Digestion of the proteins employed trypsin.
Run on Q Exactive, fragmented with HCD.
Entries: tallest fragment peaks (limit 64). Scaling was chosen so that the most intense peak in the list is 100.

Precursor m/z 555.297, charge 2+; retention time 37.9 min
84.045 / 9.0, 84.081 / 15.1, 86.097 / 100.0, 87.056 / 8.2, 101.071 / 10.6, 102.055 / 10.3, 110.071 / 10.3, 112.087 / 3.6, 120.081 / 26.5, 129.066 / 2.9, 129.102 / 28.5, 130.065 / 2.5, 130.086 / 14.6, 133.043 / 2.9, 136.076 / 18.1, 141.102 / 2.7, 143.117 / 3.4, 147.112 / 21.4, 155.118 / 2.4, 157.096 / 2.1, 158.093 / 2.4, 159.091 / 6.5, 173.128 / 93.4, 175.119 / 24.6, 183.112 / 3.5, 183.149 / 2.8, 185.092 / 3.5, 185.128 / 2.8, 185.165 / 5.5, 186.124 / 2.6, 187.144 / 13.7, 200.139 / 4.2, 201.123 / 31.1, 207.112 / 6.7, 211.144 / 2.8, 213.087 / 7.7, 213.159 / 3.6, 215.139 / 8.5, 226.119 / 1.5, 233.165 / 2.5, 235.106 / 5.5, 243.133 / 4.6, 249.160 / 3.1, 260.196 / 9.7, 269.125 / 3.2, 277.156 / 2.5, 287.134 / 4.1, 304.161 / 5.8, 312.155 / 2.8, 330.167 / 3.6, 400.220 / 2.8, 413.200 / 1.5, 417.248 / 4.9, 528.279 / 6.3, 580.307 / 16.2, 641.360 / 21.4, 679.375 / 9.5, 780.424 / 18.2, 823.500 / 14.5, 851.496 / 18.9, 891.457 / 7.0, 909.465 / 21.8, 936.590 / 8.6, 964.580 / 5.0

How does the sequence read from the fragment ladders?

Since the precursor at m/z 555.297 has charge 2+, its neutral mass is 1108.579 Da.

y ladder, read from the C-terminal end, beginning with water plus a proton (19.018):
y1 175.119: +156.101 = R
y2 304.161: +129.042 = E
y3 417.248: +113.087 = L/I
y4 580.307: +163.059 = Y
y5 679.375: +99.068 = V
y6 780.424: +101.049 = T
y7 909.465: +129.041 = E
Last y ion to whole peptide (MH+): 200.12 = a gap that could be L/I + S, or T + V

From the N-terminus, the b series, with one proton (1.007) as its origin:
b2 201.123: +200.116 = a gap that could be L/I + S, or T + V
b3 330.167: +129.044 = E

So far the sequence reads <200.116>ETVYLER, with masses in place of the unread parts. Leu and Ile weigh the same, so both are written L.

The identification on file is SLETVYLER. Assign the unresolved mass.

The gap of 200.116 is SL, calculated 200.116.
Total: 1108.576 Da calculated, 1108.579 Da from the precursor.

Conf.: high, 99%
Marked peaks: 84.045 -> imm. E-H2O, 86.097 -> imm. L/I, 102.055 -> imm. E, 112.087 -> imm. R-NH3, 136.076 -> imm. Y, 158.093 -> y1-NH3, 173.128 -> a2, 175.119 -> y1, 183.112 -> b2-H2O, 201.123 -> b2, 215.139 -> LE-CO internal, 243.133 -> LE internal, 249.160 -> YL-CO internal, 277.156 -> YL internal, 287.134 -> y2-NH3, 304.161 -> y2, 312.155 -> b3-H2O, 330.167 -> b3, 400.220 -> y3-NH3, 413.200 -> b4-H2O, 417.248 -> y3, 580.307 -> y4, 679.375 -> y5, 780.424 -> y6, 891.457 -> y7-H2O, 909.465 -> y7